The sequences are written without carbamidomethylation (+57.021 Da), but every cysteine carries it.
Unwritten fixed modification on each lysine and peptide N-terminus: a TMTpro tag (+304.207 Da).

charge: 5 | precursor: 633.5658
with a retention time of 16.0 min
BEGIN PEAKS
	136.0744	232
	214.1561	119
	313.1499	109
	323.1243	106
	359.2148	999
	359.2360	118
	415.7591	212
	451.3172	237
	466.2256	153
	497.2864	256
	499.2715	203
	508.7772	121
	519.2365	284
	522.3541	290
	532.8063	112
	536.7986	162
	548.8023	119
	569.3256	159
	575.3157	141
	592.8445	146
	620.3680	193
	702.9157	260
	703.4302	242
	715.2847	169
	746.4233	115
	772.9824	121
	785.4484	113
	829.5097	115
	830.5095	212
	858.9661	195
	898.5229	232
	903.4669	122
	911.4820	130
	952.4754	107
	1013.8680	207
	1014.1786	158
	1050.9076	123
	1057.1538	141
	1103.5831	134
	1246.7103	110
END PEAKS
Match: APFPLYALQVDPSTGLLIAAGGGGAAK (low, 60%)
What each peak is:
- imm(Y), 136.0744
- y(1), 451.3172
- y(2), 522.3541
- b(3), 620.3680
- b(5), 830.5095

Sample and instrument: Sample source (organism): Homo sapiens. The sample: run type: fraction series; material: spinal cord tissue; extract: high-pH reversed-phase peptide fraction; fraction: 43. Protein digestion was performed with trypsin. Setup: Orbitrap Astral, HCD.